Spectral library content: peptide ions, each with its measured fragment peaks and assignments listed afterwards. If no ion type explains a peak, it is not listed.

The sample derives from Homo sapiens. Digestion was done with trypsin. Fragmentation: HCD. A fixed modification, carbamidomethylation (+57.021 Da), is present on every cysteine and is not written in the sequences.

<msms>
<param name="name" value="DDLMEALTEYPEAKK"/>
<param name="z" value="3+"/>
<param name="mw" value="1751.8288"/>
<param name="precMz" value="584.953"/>
<peak_mz>129.1028 130.0863 136.0761 147.1133 157.1337 173.0925 183.0768 185.1292 187.1447 197.1287 199.1082 200.1402 201.0876 201.1248 203.0669 215.1397 217.1373 227.1029 229.1190 231.0618 233.0961 245.1325 261.0913 268.1660 275.2092 286.1763 286.6742 296.1610 298.1404 314.1725 316.1511 326.1347 326.1692 332.1282 344.1464 344.1846 346.2452 374.1763 426.2368 445.2097 475.2883 483.2519 539.7971 566.3076 572.3422 575.3130 604.2316 630.8295 639.8368 696.8466 705.3549 717.3925 735.4042 761.8958 762.3976 864.4486 965.4963 1078.5809 1131.6079 1149.6216 1278.6626</peak_mz>
<I>29 8 50 16 10 8 6 8 3 6 5 11 21 14 50 8 25 12 8 83 22 17 43 8 13 6 12 5 35 9 12 5 4 61 41 3 21 8 23 14 6 16 12 7 100 16 3 23 23 5 32 6 59 14 15 42 95 26 3 26 11</I>
<annotation>"y1-18" "y1-17" "imm Y" "y1" "internal AL-28" "internal EA-28" "internal EA-18" "internal AL" "internal LT-28" "internal LT-18" "internal PE-28" "internal AK" "internal EA" "internal DL-28" "a2" "internal LT" "internal LM-28" "internal PE" "internal DL" "b2" "internal ME-28" "internal LM" "internal ME" "internal ALT-18" "y2" "internal ALT" "y5^2" "internal EAL-18" "internal PEA" "internal EAL" "a3" "b3-18" "internal LTE-18" "internal MEA" "b3" "internal LTE" "y3" "internal LME" "internal PEAK" "internal LMEA" "y4" "y8^2" "y9^2" "y10-18^2" "y5" "y10^2" "b5" "y11-18^2" "y11^2" "y12-17^2" "y12^2" "y6-18" "y6" "y13^2" "y13^2 M+1" "y7" "y8" "y9" "y10-18" "y10" "y11"</annotation>
</msms>
Confidence: confident